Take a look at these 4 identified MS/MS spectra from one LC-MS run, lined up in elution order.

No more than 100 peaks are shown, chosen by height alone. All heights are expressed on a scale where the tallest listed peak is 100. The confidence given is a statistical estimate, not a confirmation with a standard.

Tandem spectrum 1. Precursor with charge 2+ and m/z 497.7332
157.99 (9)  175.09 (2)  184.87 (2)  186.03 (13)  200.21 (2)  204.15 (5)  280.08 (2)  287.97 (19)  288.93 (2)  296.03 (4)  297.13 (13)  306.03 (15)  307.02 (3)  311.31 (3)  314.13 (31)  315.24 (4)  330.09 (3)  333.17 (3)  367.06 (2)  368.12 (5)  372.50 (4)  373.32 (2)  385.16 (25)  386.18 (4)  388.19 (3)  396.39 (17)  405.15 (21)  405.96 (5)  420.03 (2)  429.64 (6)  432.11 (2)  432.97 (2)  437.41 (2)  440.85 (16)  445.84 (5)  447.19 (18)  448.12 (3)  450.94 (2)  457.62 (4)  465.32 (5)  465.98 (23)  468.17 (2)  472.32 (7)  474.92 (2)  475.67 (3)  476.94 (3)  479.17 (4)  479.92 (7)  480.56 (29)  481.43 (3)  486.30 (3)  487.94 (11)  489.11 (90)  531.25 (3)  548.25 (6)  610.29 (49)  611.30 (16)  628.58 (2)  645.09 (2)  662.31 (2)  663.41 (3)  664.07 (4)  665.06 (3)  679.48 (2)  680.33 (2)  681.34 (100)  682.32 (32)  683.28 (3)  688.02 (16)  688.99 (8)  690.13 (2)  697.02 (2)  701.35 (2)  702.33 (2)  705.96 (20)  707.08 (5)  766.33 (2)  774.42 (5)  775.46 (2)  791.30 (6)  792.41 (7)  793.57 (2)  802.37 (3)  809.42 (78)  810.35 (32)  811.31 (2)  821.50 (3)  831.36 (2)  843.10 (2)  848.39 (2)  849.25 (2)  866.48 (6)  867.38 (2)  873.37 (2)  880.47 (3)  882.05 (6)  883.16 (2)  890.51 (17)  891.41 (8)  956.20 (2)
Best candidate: NAQAYNEGK - very high, 99%
Monoisotopic mass: 993.4516 Da
Cleavages seen: 8 of 8
Source protein: Oligopeptide transport system substrate-binding protein (HNR31_001697, A0A7W0BXU7)
Protein's organism: Thermaerobacillus caldiproteolyticus
Ion assignments: 157.99 is a2; 186.03 is b2; 204.15 is y2; 296.03 is b3-H2O; 297.13 is b3-NH3; 314.13 is b3; 333.17 is y3; 368.12 is b4-NH3; 385.16 is b4; 386.18 is b4 iso1; 405.15 is y7++; 440.85 is y8++; 447.19 is y4; 448.12 is y4 iso1; 489.11 is p-H2O++; 531.25 is b5-NH3; 548.25 is b5; 610.29 is y5; 611.30 is y5 iso1; 662.31 is b6; 681.34 is y6; 682.32 is y6 iso1; 792.41 is y7-NH3; 793.57 is y7-NH3 iso1; 809.42 is y7; 810.35 is y7 iso1; 831.36 is b8-NH3; 848.39 is b8; 880.47 is y8

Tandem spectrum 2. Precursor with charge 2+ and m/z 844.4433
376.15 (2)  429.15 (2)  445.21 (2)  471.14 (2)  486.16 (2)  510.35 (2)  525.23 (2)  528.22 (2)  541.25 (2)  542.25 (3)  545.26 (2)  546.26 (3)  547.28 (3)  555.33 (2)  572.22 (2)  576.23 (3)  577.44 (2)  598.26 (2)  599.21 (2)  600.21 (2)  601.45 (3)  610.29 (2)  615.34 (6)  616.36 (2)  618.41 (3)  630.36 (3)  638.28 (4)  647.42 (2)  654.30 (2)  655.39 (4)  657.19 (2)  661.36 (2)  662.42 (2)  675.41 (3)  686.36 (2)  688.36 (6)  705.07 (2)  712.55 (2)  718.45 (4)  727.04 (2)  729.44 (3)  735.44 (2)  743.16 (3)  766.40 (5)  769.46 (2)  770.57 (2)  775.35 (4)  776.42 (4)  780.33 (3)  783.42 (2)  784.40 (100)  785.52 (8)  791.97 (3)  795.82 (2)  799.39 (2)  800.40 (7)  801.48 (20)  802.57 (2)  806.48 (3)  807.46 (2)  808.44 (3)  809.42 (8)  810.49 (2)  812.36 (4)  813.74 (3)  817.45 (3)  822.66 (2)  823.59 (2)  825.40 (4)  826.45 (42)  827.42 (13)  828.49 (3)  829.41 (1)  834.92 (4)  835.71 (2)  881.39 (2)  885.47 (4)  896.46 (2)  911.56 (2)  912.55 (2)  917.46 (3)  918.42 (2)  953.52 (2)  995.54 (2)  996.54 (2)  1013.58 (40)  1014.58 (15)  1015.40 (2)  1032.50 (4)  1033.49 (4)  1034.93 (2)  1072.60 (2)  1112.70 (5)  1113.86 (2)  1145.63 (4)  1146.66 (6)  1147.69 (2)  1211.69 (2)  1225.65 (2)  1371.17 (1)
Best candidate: FADELVPVVYHDRK - high, 90%
Monoisotopic mass: 1686.8730 Da
Cleavages seen: 4 of 13
Source protein: acetyl-CoA C-acyltransferase (HNR31_001949, A0A7V9Z701)
Protein's organism: Thermaerobacillus caldiproteolyticus
Ion assignments: 576.23 is b5; 675.41 is b6; 718.45 is y5; 800.40 is y6-NH3; 817.45 is y6; 995.54 is y8-H2O; 1013.58 is y8; 1014.58 is y8 iso1; 1112.70 is y9; 1113.86 is y9 iso1

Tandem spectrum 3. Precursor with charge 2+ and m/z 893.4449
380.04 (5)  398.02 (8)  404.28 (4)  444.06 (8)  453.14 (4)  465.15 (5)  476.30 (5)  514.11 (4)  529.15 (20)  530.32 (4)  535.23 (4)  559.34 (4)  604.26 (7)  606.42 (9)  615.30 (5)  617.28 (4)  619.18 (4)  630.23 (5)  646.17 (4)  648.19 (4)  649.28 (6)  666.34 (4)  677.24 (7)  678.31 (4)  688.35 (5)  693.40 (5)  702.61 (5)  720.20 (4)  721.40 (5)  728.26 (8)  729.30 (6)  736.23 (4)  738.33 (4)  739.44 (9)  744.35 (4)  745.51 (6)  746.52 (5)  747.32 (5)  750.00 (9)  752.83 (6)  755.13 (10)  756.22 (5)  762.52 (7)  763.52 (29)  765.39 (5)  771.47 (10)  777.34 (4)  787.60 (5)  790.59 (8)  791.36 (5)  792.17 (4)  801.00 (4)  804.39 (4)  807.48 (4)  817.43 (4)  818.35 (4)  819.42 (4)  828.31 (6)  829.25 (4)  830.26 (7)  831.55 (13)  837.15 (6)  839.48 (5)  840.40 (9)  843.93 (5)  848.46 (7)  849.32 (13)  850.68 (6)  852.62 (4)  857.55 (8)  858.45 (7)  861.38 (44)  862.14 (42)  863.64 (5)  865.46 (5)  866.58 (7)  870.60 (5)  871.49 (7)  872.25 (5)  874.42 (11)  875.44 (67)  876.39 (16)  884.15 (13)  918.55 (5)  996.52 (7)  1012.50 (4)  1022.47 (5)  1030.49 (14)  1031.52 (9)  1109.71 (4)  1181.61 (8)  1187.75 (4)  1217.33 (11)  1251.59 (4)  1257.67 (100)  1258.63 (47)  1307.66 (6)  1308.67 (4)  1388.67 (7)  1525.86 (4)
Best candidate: IM(+15.99)HMPELQIAATC(+57.02)VR - very high, 98%
Monoisotopic mass: 1784.8736 Da
Cleavages seen: 9 of 14
Source protein: Aspartate-semialdehyde dehydrogenase (asd, A0A7W0BXE3)
Protein's organism: Thermaerobacillus caldiproteolyticus
Ion assignments: 380.04 is b3-H2O; 398.02 is b3; 529.15 is b4; 530.32 is b4 iso1; 535.23 is y4; 606.42 is y5; 677.24 is y6; 678.31 is y6 iso1; 755.13 is b6; 756.22 is b6 iso1; 763.52 is y13++; 790.59 is y7; 840.40 is a7; 884.15 is p-H2O++; 918.55 is y8; 996.52 is b8; 1251.59 is b11; 1257.67 is y11; 1258.63 is y11 iso1; 1388.67 is y12; 1525.86 is y13

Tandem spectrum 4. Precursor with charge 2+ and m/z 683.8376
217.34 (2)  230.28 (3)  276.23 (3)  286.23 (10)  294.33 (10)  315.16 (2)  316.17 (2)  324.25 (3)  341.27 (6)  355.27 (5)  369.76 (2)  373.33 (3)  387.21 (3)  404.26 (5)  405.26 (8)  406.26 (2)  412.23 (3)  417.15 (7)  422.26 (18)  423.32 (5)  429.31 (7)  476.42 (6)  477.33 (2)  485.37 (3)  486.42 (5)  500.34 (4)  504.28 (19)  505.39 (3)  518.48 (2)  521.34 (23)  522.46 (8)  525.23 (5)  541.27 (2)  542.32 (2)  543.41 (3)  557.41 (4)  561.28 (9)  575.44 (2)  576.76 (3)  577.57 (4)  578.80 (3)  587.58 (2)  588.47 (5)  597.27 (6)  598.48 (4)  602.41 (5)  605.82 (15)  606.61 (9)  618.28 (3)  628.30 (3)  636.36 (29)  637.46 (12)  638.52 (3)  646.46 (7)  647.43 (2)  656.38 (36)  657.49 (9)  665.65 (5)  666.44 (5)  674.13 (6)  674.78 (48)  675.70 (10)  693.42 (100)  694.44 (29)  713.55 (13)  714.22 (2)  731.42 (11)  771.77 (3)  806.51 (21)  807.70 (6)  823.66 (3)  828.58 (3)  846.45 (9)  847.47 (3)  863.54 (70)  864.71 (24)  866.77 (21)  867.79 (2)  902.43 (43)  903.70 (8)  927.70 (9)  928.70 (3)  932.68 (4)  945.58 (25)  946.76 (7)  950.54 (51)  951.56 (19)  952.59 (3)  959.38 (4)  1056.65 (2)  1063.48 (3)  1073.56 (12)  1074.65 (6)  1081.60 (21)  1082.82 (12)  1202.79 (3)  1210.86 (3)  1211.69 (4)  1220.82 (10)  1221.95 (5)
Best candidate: GVEMSGLGDVQFK - very high, 99%
Monoisotopic mass: 1365.6599 Da
Cleavages seen: 10 of 12
Source protein: Oligopeptide transport system substrate-binding protein (HNR31_001697, A0A7W0BXU7)
Protein's organism: Thermaerobacillus caldiproteolyticus
Ion assignments: 276.23 is y2-H2O; 286.23 is b3; 294.33 is y2; 405.26 is y3-NH3; 406.26 is y3-NH3 iso1; 417.15 is b4; 422.26 is y3; 423.32 is y3 iso1; 504.28 is b5; 505.39 is b5 iso1; 521.34 is y4; 522.46 is y4 iso1; 561.28 is b6; 605.82 is y11++; 636.36 is y5; 637.46 is y5 iso1; 656.38 is b7-H2O; 657.49 is b7-H2O iso1; 674.78 is p-H2O++; 693.42 is y6; 694.44 is y6 iso1; 731.42 is b8; 806.51 is y7; 807.70 is y7 iso1; 846.45 is b9; 847.47 is b9 iso1; 863.54 is y8; 864.71 is y8 iso1; 945.58 is b10; 946.76 is b10 iso1; 950.54 is y9; 951.56 is y9 iso1; 1073.56 is b11; 1074.65 is b11 iso1; 1081.60 is y10

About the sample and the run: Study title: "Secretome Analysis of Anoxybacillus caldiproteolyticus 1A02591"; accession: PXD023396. Origin (species): Thermaerobacillus caldiproteolyticus. Secreted proteases of a thermophilic deep-sea hydrothermal vent bacterium were surveyed to understand its role in organic nitrogen degradation. The strain was grown in casein medium and the culture supernatant proteome was analysed in a single run. Culture supernatant after 12 h at 55°C in casein medium; proteins precipitated with TCA/acetone, denatured in guanidine-HCl, reduced, alkylated, trypsin digested, ZipTip C18 desalted; LC-MS/MS on LTQ Orbitrap Elite. Proteins were cut into peptides with trypsin. Instrument: LTQ Orbitrap Elite, CID. MS2 resolution: low (0.5 m/z tolerance).